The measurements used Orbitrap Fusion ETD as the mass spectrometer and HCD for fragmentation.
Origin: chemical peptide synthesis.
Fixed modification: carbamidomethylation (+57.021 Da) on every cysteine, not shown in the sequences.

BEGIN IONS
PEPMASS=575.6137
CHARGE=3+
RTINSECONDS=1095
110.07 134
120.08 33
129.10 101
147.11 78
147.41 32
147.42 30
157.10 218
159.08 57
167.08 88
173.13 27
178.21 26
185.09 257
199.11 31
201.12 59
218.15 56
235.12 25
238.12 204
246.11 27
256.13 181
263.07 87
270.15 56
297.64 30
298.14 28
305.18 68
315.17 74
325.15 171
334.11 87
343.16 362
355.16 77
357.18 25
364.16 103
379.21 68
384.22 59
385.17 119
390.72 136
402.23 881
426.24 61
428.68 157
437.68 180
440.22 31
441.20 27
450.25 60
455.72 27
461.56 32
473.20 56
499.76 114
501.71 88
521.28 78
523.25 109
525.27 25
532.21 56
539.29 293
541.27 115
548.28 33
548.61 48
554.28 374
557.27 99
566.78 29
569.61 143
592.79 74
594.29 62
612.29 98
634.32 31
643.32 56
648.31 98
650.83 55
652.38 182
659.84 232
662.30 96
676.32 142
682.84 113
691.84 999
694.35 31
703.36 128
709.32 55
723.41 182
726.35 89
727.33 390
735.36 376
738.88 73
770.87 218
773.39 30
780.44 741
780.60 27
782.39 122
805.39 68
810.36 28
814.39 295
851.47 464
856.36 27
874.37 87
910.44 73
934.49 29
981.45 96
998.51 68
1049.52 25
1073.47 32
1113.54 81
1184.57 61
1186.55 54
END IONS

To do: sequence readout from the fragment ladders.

With a charge of 3+, the precursor at m/z 575.6137 amounts to 1723.819 Da as a neutral molecule.

Beginning at water plus a proton (19.018), read the y ions from the C-terminus:
y1 147.11: +128.09 = K
y2 218.15: +71.04 = A
y3 305.18: +87.03 = S
y4 402.23: +97.05 = P
y5 539.29: +137.06 = H
y6 652.38: +113.09 = L/I
y7 723.41: +71.03 = A
y8 780.44: +57.03 = G
y9 851.47: +71.03 = A
y10 998.51: +147.04 = M(+15.99)
y11 1113.54: +115.03 = D
y12 1184.57: +71.03 = A
Mass difference, last y ion to MH+: 540.26 = an unread stretch

b series read N-terminus first; origin at a proton (1.007):
b2 185.09: +184.08 = possibly P + S
b3 256.13: +71.04 = A
b4 343.16: +87.03 = S
b5 440.22: +97.06 = P
b6 541.27: +101.05 = T
b7 612.29: +71.02 = A
b8 727.33: +115.04 = D
b9 874.37: +147.04 = M(+15.99)
b 1186.55: +312.18 = an unread stretch

What the steps support is (184.08 Da)ASPTADM(ox)AGALHPSAK; they leave the rest open. L stands for leucine or isoleucine, which have the same mass.

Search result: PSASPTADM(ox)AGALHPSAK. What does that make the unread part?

The gap of 184.08 is PS, calculated 184.085.
The peptide's calculated mass is 1723.820 Da.

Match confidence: 99%
Assignments: 110.07: imm H | 129.10: y1-H2O+ | 147.11: y1+ | 157.10: a2+ | 159.08: int. SA | 167.08: b2-H2O+ | 185.09: b2+ | 199.11: int. PT | 201.12: y2-NH3+ | 218.15: y2+ | 235.12: int. HP | 238.12: b3-H2O+ | 246.11: int. SAS | 256.13: b3+ | 263.07: int. DM(ox) | 270.15: y5++ | 305.18: y3+ | 315.17: a4+ | 325.15: b4-H2O+ | 334.11: int. ADM(ox) | 343.16: b4+ | 357.18: int. ASPT | 379.21: int. GALH | 384.22: y4-H2O+ | 385.17: int. PTAD | 390.72: y8++ | 402.23: y4+ | 426.24: y9++ | 440.22: b5+ | 499.76: y10++ | 521.28: y5-H2O+ | 523.25: b6-H2O+ | 525.27: y11-CH4SO++ | 532.21: int. PTADM(ox) | 539.29: y5+ | 541.27: b6+ | 554.28: parent-CH4SO+++ | 557.27: y11++ | 569.61: parent-H2O+++ | 592.79: y12++ | 594.29: b7-H2O+ | 612.29: b7+ | 634.32: y13-H2O++ | 643.32: y13++ | 652.38: y6+ | 659.84: y14-CH4SO++ | 662.30: b14++ | 682.84: y14-H2O++ | 691.84: y14++ | 703.36: y15-CH4SO++ | 709.32: b8-H2O+ | 723.41: y7+ | 726.35: y15-H2O++ | 727.33: b8+ | 735.36: y15++ | 738.88: y16-CH4SO++ | 770.87: y16++ | 780.44: y8+ | 782.39: y17-CH4SO++ | 805.39: y17-H2O++ | 810.36: b9-CH4SO+ | 814.39: y17++ | 851.47: y9+ | 874.37: b9+ | 998.51: y10+ | 1049.52: y11-CH4SO+ | 1113.54: y11+ | 1184.57: y12+ | 1186.55: b13+